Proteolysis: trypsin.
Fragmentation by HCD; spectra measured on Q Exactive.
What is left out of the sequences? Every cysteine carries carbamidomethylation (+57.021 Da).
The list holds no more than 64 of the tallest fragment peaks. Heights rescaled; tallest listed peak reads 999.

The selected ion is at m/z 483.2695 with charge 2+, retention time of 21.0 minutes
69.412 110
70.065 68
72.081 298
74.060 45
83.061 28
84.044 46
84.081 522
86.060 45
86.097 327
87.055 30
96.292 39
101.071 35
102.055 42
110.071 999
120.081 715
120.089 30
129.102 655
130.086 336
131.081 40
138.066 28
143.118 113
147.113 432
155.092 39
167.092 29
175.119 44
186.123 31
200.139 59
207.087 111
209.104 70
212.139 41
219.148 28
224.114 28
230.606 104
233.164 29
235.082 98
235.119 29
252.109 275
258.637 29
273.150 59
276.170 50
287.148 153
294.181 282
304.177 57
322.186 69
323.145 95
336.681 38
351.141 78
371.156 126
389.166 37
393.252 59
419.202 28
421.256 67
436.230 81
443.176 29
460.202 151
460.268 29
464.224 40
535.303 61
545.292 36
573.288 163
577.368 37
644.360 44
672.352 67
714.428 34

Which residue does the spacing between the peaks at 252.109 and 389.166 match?
The gap is 137.057, which matches histidine (H), residue mass 137.059.

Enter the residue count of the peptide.
The peptide has 8 residues.

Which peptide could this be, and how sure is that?
  HNHALVFK, very high

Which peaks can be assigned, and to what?
- y1, 147.11
- y2, 294.18
- y3, 393.25
- y5, 577.37
- y6, 714.43
- b2, 252.11
- b3, 389.17
- b4, 460.20
- b4(2+), 230.61
- b5, 573.29
- b5(2+), 287.15
- b6, 672.35
- b6(2+), 336.68
- y1-H2O, 129.10
- y1-NH3, 130.09
- y2-H2O, 276.17
- b2-NH3, 235.08
- b3-H2O, 371.16
- b4-NH3, 443.18
- a2, 224.11
- a5, 545.29
- a6, 644.36
- internal-HA, 209.10
- internal-HAL, 322.19
- internal-NHA, 323.15
- internal-HALV, 421.26
- internal-NHAL, 436.23
- immonium V, 72.08
- immonium K-NH3, 84.08
- immonium L/I, 86.10
- immonium N, 87.06
- immonium H, 110.07
- immonium F, 120.08

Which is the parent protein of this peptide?
Exoribonuclease 2 (rnb, Q8X7D6), residues 352 to 359.

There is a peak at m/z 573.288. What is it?
m/z 573.288 corresponds to b5, i.e. the first 5 residues (HNHAL), charge 1+.

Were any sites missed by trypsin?
No site was missed.

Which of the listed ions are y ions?
y1, y2, y3, y5 and y6.